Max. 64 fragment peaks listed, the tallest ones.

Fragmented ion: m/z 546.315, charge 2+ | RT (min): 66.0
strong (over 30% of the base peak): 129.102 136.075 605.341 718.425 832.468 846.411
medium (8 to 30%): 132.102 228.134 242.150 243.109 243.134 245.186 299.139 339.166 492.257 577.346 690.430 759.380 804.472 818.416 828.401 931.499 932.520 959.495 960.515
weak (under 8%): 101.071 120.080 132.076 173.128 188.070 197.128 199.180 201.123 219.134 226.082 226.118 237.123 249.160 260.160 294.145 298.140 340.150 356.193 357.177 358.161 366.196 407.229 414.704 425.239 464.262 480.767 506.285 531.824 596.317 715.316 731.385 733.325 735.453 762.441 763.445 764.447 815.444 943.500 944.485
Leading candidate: RYTAILNQI
Confidence: almost certain
PTMs: none | Formula: C49H82N14O14 | Intensity explained: 56% | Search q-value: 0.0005 | Source protein: Collagen alpha-1(XIV) chain (COL14A1, Q05707) | Position in protein: 1634-1642 | Precursor neutral mass: 1090.615 Da | Residues whose order the peaks leave open: R1-A4
Assignments:
  132.102 y1+
  260.160 y2+
  492.257 b4+
  605.341 b5+
  718.425 b6+
  832.468 b7+
  480.767 b8++
  242.150 y2-H2O+
  243.134 y2-NH3+
  356.193 y3-H2O+
  357.177 y3-NH3+
  815.444 b7-NH3+
  943.500 b8-NH3+
  464.262 a4+
  577.346 a5+
  690.430 a6+
  804.472 a7+
  228.134 internal-LN
  243.109 internal-NQ
  101.071 Q immonium
  136.075 Y immonium

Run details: The sample originates from Homo sapiens. These peptides were analyzed without prior protease digestion. MS/MS on Orbitrap Eclipse, fragmentation by HCD.